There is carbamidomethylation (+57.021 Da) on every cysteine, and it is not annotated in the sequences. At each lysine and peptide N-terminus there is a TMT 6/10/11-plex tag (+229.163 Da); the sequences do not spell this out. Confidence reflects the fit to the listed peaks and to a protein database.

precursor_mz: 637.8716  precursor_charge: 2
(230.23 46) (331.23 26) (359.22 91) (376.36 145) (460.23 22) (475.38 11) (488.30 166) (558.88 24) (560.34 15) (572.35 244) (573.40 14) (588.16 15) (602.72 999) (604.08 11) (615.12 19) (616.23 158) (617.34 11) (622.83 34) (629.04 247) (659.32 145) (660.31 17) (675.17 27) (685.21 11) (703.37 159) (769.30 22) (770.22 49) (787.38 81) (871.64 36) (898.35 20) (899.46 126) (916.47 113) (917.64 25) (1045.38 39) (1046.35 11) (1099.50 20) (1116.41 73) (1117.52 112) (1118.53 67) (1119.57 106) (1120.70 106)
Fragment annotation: {"331.23": "a1", "359.22": "b1", "376.36": "y1", "460.23": "a2", "475.38": "y2", "488.30": "b2", "572.35": "y3", "573.40": "y3 isotope", "616.23": "b3", "617.34": "b3 isotope", "629.04": "parent-H2O++", "659.32": "y4", "660.31": "y4 isotope", "703.37": "b4", "787.38": "y5", "898.35": "y6-H2O", "899.46": "b6", "916.47": "y6", "917.64": "y6 isotope"}
Rank 1: EEQSPVK (high, 99%)
Formula: C50[13C]8H97N11[15N]2O18 | From protein: Microtubule-associated protein 1B (Map1b, P14873) | Species: Mus musculus | Precursor neutral mass: 1273.729 Da

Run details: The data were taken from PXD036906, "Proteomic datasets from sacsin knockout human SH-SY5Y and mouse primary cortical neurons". The sample under study is from Mus musculus. The digest was prepared with trypsin. Ion dissociation was performed by CID. Fragments were measured at unit resolution, so match them within 0.5 m/z.